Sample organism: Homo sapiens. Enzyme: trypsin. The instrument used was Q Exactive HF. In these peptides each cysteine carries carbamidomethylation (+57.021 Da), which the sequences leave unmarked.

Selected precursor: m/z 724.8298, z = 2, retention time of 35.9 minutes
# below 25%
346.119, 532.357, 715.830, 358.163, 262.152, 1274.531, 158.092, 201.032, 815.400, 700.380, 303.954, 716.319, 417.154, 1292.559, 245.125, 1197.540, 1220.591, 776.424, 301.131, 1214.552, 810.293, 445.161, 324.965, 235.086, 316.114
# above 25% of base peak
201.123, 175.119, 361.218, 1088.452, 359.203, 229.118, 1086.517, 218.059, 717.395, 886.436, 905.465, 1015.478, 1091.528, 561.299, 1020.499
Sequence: GCQAEADRAEVSR
Est. probability: 99%
Formula: C55H93N21O23S
Mass error: -1.6 ppm
Share of listed intensity explained: 76%
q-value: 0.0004
Protein match: RRP12-like protein (RRP12, Q5JTH9)
Species: Homo sapiens
Labelled peaks: y1-NH3 158.092, y1 175.119, internal-EV-CO 201.123, b2 218.059, internal-EV 229.118, y2-NH3 245.125, y2 262.152, internal-EAD 316.114, b3 346.119, y6 2+ 359.203, y3 361.218, b4 417.154, y5 561.299, y6-NH3 700.380, precursor-H2O 2+ 715.830, precursor-NH3 2+ 716.319, y6 717.395, y7-NH3 815.400, y8-NH3 886.436, y9-NH3 1015.478, y10-NH3 1086.517, b10 1088.452, b12 1274.531